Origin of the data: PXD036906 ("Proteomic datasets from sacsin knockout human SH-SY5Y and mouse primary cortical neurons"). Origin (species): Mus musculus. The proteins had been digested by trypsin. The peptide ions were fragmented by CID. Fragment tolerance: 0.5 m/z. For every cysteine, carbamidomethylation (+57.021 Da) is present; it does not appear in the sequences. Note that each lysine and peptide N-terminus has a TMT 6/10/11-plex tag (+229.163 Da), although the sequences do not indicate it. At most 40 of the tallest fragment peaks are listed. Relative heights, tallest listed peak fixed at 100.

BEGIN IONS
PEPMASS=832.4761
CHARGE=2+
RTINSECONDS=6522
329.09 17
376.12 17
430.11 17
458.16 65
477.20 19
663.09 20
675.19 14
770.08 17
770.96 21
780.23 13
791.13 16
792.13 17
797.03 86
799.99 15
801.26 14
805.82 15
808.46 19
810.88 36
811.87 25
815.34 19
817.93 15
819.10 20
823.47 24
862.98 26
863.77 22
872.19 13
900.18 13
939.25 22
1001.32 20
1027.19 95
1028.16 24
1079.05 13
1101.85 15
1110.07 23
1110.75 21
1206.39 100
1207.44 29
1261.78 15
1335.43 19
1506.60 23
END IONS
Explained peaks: 329.09 (b1), 376.12 (y1), 430.11 (a2), 458.16 (b2), 477.20 (y2), 663.09 (y3), 792.13 (y4), 823.47 (parent-H2O 2+), 872.19 (b6), 939.25 (y5), 1001.32 (b7), 1206.39 (y8), 1207.44 (y8 M+1), 1335.43 (y9)
Peptide: VEPGLFEWTK
Conf.: 0.99
Mass error: -0.6 ppm; Share of listed intensity explained: 39%; Backbone bonds with an ion: 7 of 9; Protein match: Ubiquitin-associated and SH3 domain-containing protein B (Ubash3b, Q8BGG7); Precursor neutral mass: 1662.938 Da; Order taken from the database: P3-L5